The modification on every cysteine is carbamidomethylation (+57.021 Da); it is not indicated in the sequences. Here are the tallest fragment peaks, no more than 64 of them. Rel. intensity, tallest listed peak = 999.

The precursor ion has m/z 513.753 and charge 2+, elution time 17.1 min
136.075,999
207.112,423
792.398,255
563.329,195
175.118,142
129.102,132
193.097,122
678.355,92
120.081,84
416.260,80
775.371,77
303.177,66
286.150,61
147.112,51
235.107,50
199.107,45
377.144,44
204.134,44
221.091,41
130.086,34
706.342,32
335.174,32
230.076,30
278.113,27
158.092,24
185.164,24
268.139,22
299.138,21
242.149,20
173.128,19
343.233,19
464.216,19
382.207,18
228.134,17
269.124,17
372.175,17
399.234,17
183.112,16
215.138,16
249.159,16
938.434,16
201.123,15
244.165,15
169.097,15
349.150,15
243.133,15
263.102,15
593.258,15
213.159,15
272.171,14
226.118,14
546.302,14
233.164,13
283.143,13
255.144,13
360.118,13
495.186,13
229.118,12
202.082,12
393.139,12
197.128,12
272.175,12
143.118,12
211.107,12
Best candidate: AYNDFLQR
Probability correct: 0.99
Lower-ranked matches: none
Modifications: none
Theoretical neutral mass: 1025.4930 Da
Precursor neutral mass: 1025.491 Da
Annotated peaks:
120.081	immonium F
136.075	immonium Y
158.092	y1-17
175.118	y1
202.082	internal ND-28
207.112	a2
230.076	internal ND
235.107	b2
242.149	internal LQ
263.102	internal DF
278.113	internal YN
286.150	y2-17
303.177	y2
349.150	b3
377.144	internal NDF
393.139	internal YND
399.234	y3-17
416.260	y3
546.302	y4-17
563.329	y4
678.355	y5
775.371	y6-17
792.398	y6
938.434	y7-17

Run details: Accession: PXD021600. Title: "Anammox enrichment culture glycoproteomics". Organisms in this study: Candidatus Kuenenia stuttgartensis and Candidatus Brocadia sapporoensis. Recorded for this sample: material: enrichment culture biomass. Protease used: trypsin. For these measurements the instrument was Q Exactive and fragmentation was done by HCD.